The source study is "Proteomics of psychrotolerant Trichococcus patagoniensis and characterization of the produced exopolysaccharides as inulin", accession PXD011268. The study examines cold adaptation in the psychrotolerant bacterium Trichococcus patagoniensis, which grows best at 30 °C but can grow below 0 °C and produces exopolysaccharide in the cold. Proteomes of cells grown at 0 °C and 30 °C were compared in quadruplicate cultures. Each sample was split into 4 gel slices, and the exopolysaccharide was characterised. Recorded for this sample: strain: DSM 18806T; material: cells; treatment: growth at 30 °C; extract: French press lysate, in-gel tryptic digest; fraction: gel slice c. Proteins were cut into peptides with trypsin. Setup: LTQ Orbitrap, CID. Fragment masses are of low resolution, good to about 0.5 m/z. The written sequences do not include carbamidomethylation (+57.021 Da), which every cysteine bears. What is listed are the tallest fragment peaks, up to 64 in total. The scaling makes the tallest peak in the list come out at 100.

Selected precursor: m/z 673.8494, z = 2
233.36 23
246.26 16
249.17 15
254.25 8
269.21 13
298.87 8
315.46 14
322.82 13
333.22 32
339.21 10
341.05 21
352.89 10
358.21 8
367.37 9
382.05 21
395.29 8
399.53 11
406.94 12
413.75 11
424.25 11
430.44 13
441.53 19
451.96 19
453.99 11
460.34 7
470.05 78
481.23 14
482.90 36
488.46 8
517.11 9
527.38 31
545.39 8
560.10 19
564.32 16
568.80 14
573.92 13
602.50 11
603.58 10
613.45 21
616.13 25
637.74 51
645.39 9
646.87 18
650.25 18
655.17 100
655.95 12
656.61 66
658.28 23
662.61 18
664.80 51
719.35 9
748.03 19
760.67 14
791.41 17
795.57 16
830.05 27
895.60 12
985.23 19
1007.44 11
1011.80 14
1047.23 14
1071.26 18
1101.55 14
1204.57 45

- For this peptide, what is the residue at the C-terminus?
  That is lysine (K).

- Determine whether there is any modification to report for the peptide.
  No.

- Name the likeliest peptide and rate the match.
  SLVVTSSGPWEGK (probable, 95%)

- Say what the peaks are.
  - 333.22: y3
- 616.13: y5
- 424.25: y8(2+)
- 573.92: y11(2+)
- 664.80: prec-H2O(2+)

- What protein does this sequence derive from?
  Tyrosine-protein kinase CpsD (C8U37_102132, A0A2T5IQE0), residues 54 to 66.

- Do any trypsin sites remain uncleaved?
  No.

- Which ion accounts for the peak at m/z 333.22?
  The peak at m/z 333.22 is the ion y3, which here means the last 3 residues (EGK), charge 1+.